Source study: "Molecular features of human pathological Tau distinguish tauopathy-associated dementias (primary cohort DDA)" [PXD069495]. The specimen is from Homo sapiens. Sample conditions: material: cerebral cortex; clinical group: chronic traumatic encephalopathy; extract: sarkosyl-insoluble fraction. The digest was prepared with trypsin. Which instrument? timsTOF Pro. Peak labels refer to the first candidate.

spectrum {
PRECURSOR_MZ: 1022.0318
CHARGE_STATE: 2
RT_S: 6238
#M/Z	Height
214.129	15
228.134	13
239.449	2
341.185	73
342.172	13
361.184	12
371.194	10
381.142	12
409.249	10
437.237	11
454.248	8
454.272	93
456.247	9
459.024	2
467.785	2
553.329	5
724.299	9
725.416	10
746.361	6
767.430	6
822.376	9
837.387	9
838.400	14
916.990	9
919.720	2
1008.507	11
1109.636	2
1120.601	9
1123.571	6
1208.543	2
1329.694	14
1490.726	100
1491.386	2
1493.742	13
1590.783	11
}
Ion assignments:
361.184,y_3
724.299,y_6
837.387,y_7
1120.601,y_10
1490.726,y_14
341.185,b_3
454.272,b_4
553.329,b_5
214.129,y_2-H2O
437.237,b_4-NH3
228.134,internal VQ
Match: [+42.0106]-AVQLVPDSALGLLMMTEGR
How sure: 90%
PTMs: acetylation on the N-terminus
Chemical formula: C88H151N23O28S2
Calculated monoisotopic mass: 2042.0540 Da
Mass error: -2.4 ppm
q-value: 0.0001
From protein: FERM domain-containing protein 4A (FRMD4A, Q9P2Q2)
Protein positions: 2-20
Organism: Homo sapiens
Residues whose order the peaks leave open: A1-Q3, P6-A9, L10-L12, M14-T16, E17-R19